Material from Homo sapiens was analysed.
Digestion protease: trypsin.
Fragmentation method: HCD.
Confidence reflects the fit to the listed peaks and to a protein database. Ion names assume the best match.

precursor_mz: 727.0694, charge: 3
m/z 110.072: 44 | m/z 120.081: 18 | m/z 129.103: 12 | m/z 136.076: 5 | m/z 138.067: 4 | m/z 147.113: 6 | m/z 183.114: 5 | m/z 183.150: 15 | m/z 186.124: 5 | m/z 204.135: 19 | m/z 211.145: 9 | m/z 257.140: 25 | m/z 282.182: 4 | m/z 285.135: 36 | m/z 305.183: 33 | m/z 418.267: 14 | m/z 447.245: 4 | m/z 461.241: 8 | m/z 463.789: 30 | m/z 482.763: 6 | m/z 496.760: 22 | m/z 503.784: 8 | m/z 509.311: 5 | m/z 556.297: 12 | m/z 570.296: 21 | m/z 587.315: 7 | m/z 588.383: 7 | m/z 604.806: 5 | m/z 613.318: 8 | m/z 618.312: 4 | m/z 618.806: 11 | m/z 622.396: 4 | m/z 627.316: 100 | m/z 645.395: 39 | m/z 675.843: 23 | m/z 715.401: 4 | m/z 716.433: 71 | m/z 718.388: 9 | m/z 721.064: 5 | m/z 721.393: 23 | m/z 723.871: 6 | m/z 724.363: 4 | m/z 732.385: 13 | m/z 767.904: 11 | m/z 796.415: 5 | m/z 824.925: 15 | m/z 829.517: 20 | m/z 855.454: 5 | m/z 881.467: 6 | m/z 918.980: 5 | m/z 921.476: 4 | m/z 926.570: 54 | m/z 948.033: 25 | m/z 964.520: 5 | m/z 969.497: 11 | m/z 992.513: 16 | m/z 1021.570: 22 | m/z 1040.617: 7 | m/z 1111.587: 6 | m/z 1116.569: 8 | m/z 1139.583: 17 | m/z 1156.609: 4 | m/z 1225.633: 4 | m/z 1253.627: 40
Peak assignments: immonium H 110.072; immonium F 120.081; y1-H2O+ 129.103; immonium Y 136.076; y1+ 147.113; internal-PL-CO 183.150; y2-H2O+ 186.124; y2+ 204.135; internal-PL 211.145; a2+ 257.140; internal-PLA 282.182; b2+ 285.135; y3+ 305.183; y4+ 418.267; b7++ 461.241; y10++ 463.789; b8++ 496.760; internal-PLAGGL 509.311; b9++ 570.296; b10-H2O++ 618.312; b10-NH3++ 618.806; b10++ 627.316; y7+ 645.395; b11++ 675.843; y8+ 716.433; precursor-H2O+++ 721.064; precursor-NH3+++ 721.393; b12-NH3++ 723.871; b12++ 732.385; b13++ 767.904; b14++ 796.415; b15++ 824.925; y9+ 829.517; b16++ 881.467; b7+ 921.476; y10+ 926.570; y18++ 948.033; a8+ 964.520; b8+ 992.513; y19++ 1021.570; y11+ 1040.617; a9+ 1111.587; b9+ 1139.583; a10+ 1225.633; b10+ 1253.627
Hits:
  HFGLRFYAFNPLAGGLLTGK, probability 99%
Mods: none
Calculated monoisotopic mass: 2178.1738 Da
Mass error: +5.7 ppm
Backbone bonds with an ion: 15 of 19
Protein's organism: Homo sapiens
Order not shown by the fragments: G3-Y7